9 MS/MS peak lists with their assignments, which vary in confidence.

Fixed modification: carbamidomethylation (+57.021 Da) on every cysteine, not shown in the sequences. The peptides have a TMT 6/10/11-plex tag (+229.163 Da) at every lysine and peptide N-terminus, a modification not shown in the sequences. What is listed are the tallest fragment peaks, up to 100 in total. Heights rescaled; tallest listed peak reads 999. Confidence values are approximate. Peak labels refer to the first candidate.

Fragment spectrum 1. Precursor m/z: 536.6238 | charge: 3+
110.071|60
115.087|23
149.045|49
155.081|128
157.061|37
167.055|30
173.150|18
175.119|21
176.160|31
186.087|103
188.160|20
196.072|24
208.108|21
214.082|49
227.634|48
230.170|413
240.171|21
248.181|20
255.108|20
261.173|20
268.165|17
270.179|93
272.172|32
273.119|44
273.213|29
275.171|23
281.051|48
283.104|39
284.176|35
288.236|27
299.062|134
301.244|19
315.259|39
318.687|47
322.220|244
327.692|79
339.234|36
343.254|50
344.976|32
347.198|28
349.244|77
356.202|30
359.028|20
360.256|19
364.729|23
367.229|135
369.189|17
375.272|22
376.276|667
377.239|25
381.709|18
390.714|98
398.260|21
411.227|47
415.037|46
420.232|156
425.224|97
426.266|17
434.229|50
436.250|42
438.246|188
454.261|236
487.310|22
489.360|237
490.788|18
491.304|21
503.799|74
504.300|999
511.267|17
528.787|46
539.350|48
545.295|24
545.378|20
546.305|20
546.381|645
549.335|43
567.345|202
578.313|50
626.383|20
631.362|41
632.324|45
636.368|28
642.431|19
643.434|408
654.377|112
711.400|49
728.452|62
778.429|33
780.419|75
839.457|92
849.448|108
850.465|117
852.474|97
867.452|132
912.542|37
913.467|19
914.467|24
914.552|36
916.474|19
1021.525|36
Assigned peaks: y1 (376.276) | y2 (489.360) | y3 (546.381) | y4 (643.434) | y4++ (322.220) | b1 (367.229) | b2 (454.261) | b2++ (227.634) | b3 (567.345) | b3++ (284.176) | b4 (654.377) | b4++ (327.692) | b5 (711.400) | b5++ (356.202) | b2-H2O (436.250) | b3-H2O (549.335) | b3-H2O++ (275.171) | b4-H2O (636.368) | b4-H2O++ (318.687) | b5-H2O++ (347.198) | b6-H3PO4 (780.419) | b6-H3PO4++ (390.714) | b7-H3PO4 (867.452) | b7-H3PO4++ (434.229) | b9-H3PO4 (1021.525) | b9-H3PO4++ (511.267) | a1 (339.234) | a2 (426.266) | a3 (539.350) | a4 (626.383) | internal PG (155.081) | internal PGI (268.165) | immonium H (110.071) | intact tag (230.170)
Top candidate: HSLSGS(+79.97)SPGIK, probability 0.85; or HSLSGSS(+79.97)PGIK, probability 0.10
Precursor mass error: +0.6 ppm; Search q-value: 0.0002; Neutral mass: 1606.850 Da

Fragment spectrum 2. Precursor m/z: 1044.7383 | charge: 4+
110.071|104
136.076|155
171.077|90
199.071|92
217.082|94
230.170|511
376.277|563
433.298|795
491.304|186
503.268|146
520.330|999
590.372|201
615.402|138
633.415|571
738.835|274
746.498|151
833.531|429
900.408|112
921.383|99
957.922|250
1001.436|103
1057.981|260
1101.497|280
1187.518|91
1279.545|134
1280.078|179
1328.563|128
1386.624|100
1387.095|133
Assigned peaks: y1 (376.277) | y2 (433.298) | y3 (520.330) | y4 (633.415) | y5 (746.498) | y6 (833.531) | b3 (503.268) | b6 (921.383) | b12++ (738.835) | b15++ (900.408) | b16++ (957.922) | b17++ (1001.436) | b18++ (1057.981) | b19++ (1101.497) | b21++ (1187.518) | y4-H2O (615.402) | b23-H3PO4++ (1279.545) | internal DT-H2O (199.071) | internal DT (217.082) | intact tag (230.170)
Top candidate: SADECEGGSTPRPPEDSLSGDS(+79.97)DVDTASTISLLSGK, probability 0.60; or SADECEGGSTPRPPEDSLSGDSDVDTAS(+79.97)TISLLSGK, probability 0.15; or SADECEGGSTPRPPEDSLSGDSDVDT(+79.97)ASTISLLSGK, probability 0.05
Neutral mass: 4174.924 Da

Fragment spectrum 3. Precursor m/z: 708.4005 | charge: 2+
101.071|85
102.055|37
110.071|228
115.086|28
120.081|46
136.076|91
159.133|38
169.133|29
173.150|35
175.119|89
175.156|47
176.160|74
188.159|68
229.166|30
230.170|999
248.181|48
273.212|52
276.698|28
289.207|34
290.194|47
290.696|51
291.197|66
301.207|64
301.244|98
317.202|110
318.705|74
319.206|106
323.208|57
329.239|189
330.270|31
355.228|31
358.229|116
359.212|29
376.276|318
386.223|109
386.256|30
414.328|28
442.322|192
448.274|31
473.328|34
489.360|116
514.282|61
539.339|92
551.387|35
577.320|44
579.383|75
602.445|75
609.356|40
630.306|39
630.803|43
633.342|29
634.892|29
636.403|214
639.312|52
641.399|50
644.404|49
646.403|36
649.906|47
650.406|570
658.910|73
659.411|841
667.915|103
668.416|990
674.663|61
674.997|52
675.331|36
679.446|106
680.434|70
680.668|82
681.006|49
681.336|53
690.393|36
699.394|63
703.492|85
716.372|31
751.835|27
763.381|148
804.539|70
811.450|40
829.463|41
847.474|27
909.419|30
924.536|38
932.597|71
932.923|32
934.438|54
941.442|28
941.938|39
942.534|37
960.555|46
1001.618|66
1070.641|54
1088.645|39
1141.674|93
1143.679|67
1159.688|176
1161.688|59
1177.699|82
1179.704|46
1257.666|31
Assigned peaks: y1 (376.276) | y2 (489.360) | y3 (602.445) | y4 (703.492) | y5 (804.539) | y6 (932.597) | b1 (317.202) | y7-H3PO4 (1001.618) | b2-H3PO4 (386.223) | b3-H3PO4 (514.282) | b5-H3PO4 (716.372) | b6-H3PO4 (829.463) | a1 (289.207) | precursor-H3PO4++ (659.411) | precursor-H2O++ (699.394) | immonium Q (101.071) | intact tag (230.170)
Top candidate: SS(+79.97)QTTLLK, probability 0.98
Precursor mass error: +1.8 ppm; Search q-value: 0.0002; Neutral mass: 1414.786 Da

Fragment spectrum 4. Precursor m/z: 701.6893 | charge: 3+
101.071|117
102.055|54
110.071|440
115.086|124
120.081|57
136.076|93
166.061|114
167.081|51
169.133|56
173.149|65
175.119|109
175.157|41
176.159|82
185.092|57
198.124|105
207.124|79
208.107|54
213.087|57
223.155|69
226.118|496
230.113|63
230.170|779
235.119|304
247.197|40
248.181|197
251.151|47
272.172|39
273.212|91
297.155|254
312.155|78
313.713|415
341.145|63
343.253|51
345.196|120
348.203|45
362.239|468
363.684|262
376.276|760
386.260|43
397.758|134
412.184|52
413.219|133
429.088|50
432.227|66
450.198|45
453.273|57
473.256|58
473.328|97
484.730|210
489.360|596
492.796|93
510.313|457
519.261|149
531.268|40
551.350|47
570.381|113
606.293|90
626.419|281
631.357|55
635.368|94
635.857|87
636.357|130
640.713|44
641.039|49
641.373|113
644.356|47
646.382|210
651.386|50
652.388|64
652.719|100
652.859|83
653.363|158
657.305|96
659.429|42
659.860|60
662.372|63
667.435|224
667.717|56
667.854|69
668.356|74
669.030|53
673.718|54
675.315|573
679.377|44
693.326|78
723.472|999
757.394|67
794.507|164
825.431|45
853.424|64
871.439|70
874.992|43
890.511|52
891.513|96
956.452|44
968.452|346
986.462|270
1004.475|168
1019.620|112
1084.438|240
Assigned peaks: y1 (376.276) | y2 (489.360) | y3 (626.419) | y3++ (313.713) | y4 (723.472) | y4++ (362.239) | y5 (794.507) | y5++ (397.758) | y7 (1019.620) | y7++ (510.313) | b1 (345.196) | b2 (432.227) | b3 (519.261) | b4 (606.293) | b8 (1084.438) | y6-NH3++ (453.273) | b5-H3PO4 (675.315) | b7-H3PO4 (871.439) | b8-H3PO4 (986.462) | precursor-H3PO4+++ (669.030) | internal DP-CO (185.092) | internal PQ-CO (198.124) | internal PH-CO (207.124) | internal DP (213.087) | internal HI-CO (223.155) | internal PQ (226.118) | internal PH (235.119) | internal HI (251.151) | internal PQA (297.155) | internal PVD (312.155) | internal DPQ (341.145) | internal PHI (348.203) | internal DPQA (412.184) | internal PQAPH (531.268) | immonium Q (101.071) | immonium H (110.071) | intact tag (230.170)
Top candidate: DSSSS(+79.97)PVDPQAPHIK, probability 0.95
Precursor mass error: +0.5 ppm; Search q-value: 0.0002; Neutral mass: 2102.046 Da

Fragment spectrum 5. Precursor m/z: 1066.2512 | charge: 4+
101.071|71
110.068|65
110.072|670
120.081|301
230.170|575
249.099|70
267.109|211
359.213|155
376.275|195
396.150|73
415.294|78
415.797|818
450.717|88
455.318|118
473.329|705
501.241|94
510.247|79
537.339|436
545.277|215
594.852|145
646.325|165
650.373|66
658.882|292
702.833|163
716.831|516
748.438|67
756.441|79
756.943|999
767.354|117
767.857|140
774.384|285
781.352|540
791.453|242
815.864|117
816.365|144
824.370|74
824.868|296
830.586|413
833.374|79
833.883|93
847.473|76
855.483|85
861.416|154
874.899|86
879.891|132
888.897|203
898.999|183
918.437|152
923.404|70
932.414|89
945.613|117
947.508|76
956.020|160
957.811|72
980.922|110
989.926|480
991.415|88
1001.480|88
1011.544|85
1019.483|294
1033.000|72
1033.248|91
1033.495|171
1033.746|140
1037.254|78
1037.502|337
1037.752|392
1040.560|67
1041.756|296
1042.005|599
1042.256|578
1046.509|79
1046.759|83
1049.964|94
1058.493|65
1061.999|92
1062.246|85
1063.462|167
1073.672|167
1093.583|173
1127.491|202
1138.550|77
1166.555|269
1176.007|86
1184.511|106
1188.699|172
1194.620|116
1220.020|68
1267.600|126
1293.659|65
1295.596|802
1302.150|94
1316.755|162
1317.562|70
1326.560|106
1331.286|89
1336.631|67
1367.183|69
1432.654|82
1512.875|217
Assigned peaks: y1 (376.275) | y2 (473.329) | y3 (830.586) | y3++ (415.797) | y4 (945.613) | y5 (1073.672) | y5++ (537.339) | y6 (1188.699) | y6++ (594.852) | y7 (1316.755) | y7++ (658.882) | y9 (1512.875) | y9++ (756.943) | b1 (359.213) | b3 (545.277) | b4 (646.325) | b5 (774.384) | b6 (861.416) | b7 (918.437) | b8 (1019.483) | b9 (1166.555) | b10 (1295.596) | b11 (1432.654) | b11++ (716.831) | b12++ (781.352) | b13++ (824.868) | b14++ (888.897) | b15++ (932.414) | b16++ (989.926) | b17++ (1063.462) | b18++ (1127.491) | b19++ (1184.511) | y2-H2O (455.318) | y7-NH3++ (650.373) | y10-H3PO4++ (791.453) | y11-H3PO4++ (855.483) | y12-H3PO4++ (898.999) | y13-H3PO4++ (956.020) | y15-H3PO4++ (1093.583) | y17-H3PO4++ (1194.620) | y19-H3PO4++ (1302.150) | b8-H2O (1001.480) | b13-H2O++ (815.864) | b14-H2O++ (879.891) | b15-H2O++ (923.404) | b16-H2O++ (980.922) | b19-NH3++ (1176.007) | b22-H3PO4++ (1326.560) | a9 (1138.550) | a10 (1267.600) | precursor-H3PO4++++ (1041.756) | precursor-NH3++++ (1061.999) | internal EH-H2O (249.099) | internal EH (267.109) | internal EHE (396.150) | immonium Q (101.071) | immonium H (110.072) | immonium F (120.081) | intact tag (230.170) | b13-H2O++ isotope (816.365) | precursor-H3PO4++++ isotope (1042.005) | precursor-H3PO4++++ 2nd isotope (1042.256) | precursor-NH3++++ isotope (1062.246)
Top candidate: EGETQSGTFEHESQSDFQNSQS(+79.97)PVQDQDKPK, probability 0.99
Precursor mass error: +1.5 ppm; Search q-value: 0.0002; Neutral mass: 4260.976 Da

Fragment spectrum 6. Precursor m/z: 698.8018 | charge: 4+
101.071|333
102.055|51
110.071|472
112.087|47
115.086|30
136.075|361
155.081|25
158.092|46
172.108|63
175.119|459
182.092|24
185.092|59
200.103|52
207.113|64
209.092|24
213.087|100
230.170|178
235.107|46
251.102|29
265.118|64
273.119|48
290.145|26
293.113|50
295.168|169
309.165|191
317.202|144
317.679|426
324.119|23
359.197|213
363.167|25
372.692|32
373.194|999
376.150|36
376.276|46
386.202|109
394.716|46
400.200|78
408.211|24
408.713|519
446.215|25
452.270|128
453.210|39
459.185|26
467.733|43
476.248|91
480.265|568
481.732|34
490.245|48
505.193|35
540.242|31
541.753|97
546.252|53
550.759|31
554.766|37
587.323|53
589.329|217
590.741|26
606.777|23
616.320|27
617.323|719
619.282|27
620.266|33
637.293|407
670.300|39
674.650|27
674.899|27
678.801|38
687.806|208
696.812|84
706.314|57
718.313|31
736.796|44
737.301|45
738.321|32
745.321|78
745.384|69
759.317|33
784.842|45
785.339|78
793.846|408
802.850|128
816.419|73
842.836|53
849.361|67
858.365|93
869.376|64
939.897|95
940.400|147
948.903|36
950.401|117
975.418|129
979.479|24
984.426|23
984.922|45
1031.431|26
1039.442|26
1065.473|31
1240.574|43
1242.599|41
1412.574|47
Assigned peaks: y1 (175.119) | y2 (290.145) | y3 (453.210) | y4 (540.242) | y5 (637.293) | y9++ (590.741) | y11++ (736.796) | y13++ (842.836) | b1 (317.202) | b2 (480.265) | b3 (617.323) | b3++ (309.165) | b4 (745.384) | b4++ (373.194) | b5 (816.419) | b5++ (408.713) | b6 (979.479) | b6++ (490.245) | b7++ (554.766) | y1-NH3 (158.092) | y2-NH3 (273.119) | y5-H2O (619.282) | y5-NH3 (620.266) | y6-H3PO4 (706.314) | y7-H3PO4 (869.376) | y9-H3PO4++ (541.753) | y11-H3PO4++ (687.806) | y12-H3PO4++ (745.321) | y13-H3PO4++ (793.846) | y14-H3PO4++ (858.365) | y15-H3PO4++ (939.897) | y16-H3PO4++ (975.418) | y17-H3PO4++ (1039.442) | b5-NH3++ (400.200) | b6-NH3++ (481.732) | b7-NH3++ (546.252) | a2 (452.270) | a3 (589.329) | internal QA-CO (172.108) | internal PS (185.092) | internal QA (200.103) | internal AY-CO (207.113) | internal PD (213.087) | internal AY (235.107) | internal SY (251.102) | internal YE-CO (265.118) | internal YE (293.113) | internal QAY (363.167) | internal PDY (376.150) | internal YEPD (505.193) | internal PDYEGR (718.313) | immonium Q (101.071) | immonium E (102.055) | immonium H (110.071) | immonium R-NH3 (112.087) | immonium Y (136.075) | intact tag (230.170) | y11++ isotope (737.301) | y15-H3PO4++ isotope (940.400)
Top candidate: SYHQAYEPDYEGRYS(+79.97)PSYDR, probability 0.99
Precursor mass error: +0.9 ppm; Neutral mass: 2791.178 Da

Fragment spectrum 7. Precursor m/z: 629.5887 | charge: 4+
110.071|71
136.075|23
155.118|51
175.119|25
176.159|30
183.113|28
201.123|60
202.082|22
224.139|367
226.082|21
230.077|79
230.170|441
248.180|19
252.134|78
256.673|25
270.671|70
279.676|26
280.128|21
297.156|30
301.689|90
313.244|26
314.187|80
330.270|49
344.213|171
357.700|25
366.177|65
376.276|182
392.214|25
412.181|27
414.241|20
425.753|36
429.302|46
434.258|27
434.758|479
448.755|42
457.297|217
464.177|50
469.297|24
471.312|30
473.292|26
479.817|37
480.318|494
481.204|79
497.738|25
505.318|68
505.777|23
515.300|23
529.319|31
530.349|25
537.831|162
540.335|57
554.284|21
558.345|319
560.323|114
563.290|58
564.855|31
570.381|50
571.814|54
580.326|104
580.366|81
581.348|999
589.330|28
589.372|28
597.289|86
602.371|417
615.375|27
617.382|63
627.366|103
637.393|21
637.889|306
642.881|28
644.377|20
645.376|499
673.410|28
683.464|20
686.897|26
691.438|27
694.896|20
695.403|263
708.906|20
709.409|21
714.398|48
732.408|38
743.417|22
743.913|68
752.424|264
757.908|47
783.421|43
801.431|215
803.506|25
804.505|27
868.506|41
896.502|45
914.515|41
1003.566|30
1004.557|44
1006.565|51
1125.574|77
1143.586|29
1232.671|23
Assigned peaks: y1 (376.276) | y2 (505.318) | y3 (602.371) | y3++ (301.689) | y4++ (480.318) | y5++ (537.831) | y6++ (581.348) | y7++ (637.889) | y8++ (695.403) | y9++ (752.424) | b1 (344.213) | b2 (457.297) | b3 (558.345) | b4 (645.376) | b5 (732.408) | y4-H2O++ (471.312) | y5-NH3++ (529.319) | y9-H2O++ (743.417) | y9-NH3++ (743.913) | b3-H2O (540.335) | b4-H2O (627.366) | b5-H2O (714.398) | b6-H3PO4 (801.431) | b7-H3PO4 (914.515) | b9-H3PO4 (1143.586) | a2 (429.302) | a3 (530.349) | a4 (617.382) | internal IS-H2O (183.113) | internal IS (201.123) | internal ND-CO (202.082) | internal ND (230.077) | internal DK (473.292) | internal SDK (560.323) | internal ISDK (673.410) | intact tag (230.170)
Top candidate: NLTSSS(+79.97)LNDISDKPEK, probability 0.80; or NLTSS(+79.97)SLNDISDKPEK, probability 0.10; or NLTS(+79.97)SSLNDISDKPEK, probability 0.05
Neutral mass: 2514.326 Da

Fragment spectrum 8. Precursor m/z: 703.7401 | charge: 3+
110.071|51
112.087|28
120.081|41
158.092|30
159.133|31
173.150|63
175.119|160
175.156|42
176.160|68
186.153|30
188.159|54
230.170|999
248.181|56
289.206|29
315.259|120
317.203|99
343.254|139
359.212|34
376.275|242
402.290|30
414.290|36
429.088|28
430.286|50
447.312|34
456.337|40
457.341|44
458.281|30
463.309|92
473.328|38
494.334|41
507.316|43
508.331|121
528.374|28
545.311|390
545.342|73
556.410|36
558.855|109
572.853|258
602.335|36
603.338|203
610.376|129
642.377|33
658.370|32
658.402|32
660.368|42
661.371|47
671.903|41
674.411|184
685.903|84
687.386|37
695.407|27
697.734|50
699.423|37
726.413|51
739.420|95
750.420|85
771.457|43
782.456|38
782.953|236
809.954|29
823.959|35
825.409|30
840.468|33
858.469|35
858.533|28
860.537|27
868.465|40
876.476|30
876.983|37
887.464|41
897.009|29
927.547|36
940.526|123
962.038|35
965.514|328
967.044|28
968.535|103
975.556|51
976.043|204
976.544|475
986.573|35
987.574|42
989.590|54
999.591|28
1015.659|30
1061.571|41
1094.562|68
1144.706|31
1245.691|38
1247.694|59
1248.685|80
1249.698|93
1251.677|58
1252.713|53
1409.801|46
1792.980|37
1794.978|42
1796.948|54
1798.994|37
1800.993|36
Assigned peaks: y1 (376.275) | y2 (463.309) | y3 (610.376) | y4 (739.420) | y5 (868.465) | y6 (965.514) | y7 (1094.562) | y8++ (726.413) | y9++ (782.953) | y10++ (840.468) | y11++ (897.009) | b1 (317.203) | b2 (430.286) | b3 (545.311) | b4 (658.402) | b5 (1015.659) | b5++ (508.331) | b6 (1144.706) | b6++ (572.853) | b8++ (685.903) | b9++ (750.420) | b10++ (823.959) | b11-H2O++ (858.469) | a1 (289.206) | a2 (402.290) | precursor-H2O+++ (697.734) | immonium F (120.081) | intact tag (230.170)
Top candidate: SLDIKEPEEFSK, probability 0.99
Precursor mass error: +0.5 ppm; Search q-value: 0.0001; Neutral mass: 2108.198 Da

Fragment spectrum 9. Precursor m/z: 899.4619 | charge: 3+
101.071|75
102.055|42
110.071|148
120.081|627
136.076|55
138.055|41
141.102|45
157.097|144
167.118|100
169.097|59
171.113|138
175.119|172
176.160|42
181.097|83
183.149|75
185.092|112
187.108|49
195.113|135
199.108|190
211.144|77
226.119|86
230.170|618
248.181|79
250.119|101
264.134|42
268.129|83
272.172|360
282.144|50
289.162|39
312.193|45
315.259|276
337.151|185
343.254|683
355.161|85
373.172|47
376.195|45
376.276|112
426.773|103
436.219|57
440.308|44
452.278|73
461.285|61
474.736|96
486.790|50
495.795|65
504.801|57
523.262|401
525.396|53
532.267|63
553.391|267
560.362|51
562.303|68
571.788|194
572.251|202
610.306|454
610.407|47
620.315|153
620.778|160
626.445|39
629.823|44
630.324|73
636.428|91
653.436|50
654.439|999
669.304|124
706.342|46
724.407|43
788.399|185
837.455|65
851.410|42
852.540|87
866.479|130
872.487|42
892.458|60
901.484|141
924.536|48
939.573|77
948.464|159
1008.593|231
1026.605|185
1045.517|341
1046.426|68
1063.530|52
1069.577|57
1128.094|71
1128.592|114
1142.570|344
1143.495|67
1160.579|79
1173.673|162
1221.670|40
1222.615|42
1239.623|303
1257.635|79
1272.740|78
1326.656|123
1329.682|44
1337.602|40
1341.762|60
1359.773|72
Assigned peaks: y1 (175.119) | y2 (289.162) | y3 (376.195) | y5 (610.306) | y10 (1143.495) | y10++ (572.251) | y11++ (620.778) | y12 (1337.602) | y12++ (669.304) | b1 (343.254) | b2 (440.308) | b3 (553.391) | b4 (654.439) | b6 (852.540) | b7 (939.573) | b8 (1026.605) | b9 (1173.673) | b10 (1272.740) | b11 (1359.773) | y8-H3PO4 (851.410) | y9-H3PO4 (948.464) | y9-H3PO4++ (474.736) | y10-H3PO4 (1045.517) | y10-H3PO4++ (523.262) | y11-H3PO4 (1142.570) | y11-H3PO4++ (571.788) | y12-H3PO4 (1239.623) | y12-H3PO4++ (620.315) | y13-H3PO4 (1326.656) | b4-H2O (636.428) | b8-H2O (1008.593) | b11-H2O (1341.762) | a1 (315.259) | a3 (525.396) | a4 (626.445) | internal SP-CO (157.097) | internal PP-CO (167.118) | internal VS-H2O (169.097) | internal TP-CO (171.113) | internal TP-H2O (181.097) | internal PI-CO (183.149) | internal SP (185.092) | internal VS (187.108) | internal PP (195.113) | internal TP (199.108) | internal PI (211.144) | internal SPP-H2O (264.134) | internal SPP (282.144) | internal PIT (312.193) | internal PTSS (373.172) | immonium H (110.071) | immonium F (120.081) | intact tag (230.170)
Top candidate: IPITPTSSFVSPPPPTAS(+79.97)PHSNR, probability 0.95
Precursor mass error: +2.4 ppm; Neutral mass: 2695.364 Da

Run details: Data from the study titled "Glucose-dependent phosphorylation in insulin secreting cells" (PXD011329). The sample is from Rattus norvegicus. The study asks how glucose stimulation changes protein phosphorylation and kinase activity over time in insulin-secreting rat beta-cells. INS-1E cells were exposed to high glucose (16.7 mM) or kept at low glucose (2.5 mM) for 5, 30 and 60 min. Samples were TMT10plex-multiplexed, so each run holds several conditions, and both phospho-enriched and non-enriched fractions were analysed. The digesting enzyme was trypsin. Instrument for these spectra: LTQ Orbitrap Elite.